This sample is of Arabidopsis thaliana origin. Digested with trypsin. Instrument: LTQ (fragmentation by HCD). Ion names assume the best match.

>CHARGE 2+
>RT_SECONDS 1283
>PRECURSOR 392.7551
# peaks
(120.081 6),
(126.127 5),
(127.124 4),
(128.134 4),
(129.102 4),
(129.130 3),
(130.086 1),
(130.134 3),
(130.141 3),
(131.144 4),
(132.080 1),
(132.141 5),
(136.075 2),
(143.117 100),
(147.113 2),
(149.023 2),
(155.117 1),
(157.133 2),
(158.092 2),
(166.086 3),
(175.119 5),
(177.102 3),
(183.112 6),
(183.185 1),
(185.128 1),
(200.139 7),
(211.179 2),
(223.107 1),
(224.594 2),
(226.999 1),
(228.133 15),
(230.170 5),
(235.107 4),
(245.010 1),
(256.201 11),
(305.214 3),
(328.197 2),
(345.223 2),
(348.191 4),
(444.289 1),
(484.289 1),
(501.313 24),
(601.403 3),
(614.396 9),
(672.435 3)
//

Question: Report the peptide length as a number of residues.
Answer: It has 7 residues.

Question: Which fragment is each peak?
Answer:
ion	m/z
y1	175.12
y3	345.22
y4	444.29
y5	501.31
y6	614.40
y1-NH3	158.09
y3-NH3	328.20
y5-NH3	484.29
a1	143.12
a2	256.20

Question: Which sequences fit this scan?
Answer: [Carbamidomethyl]-LLGVGLR
How sure: very likely, 90%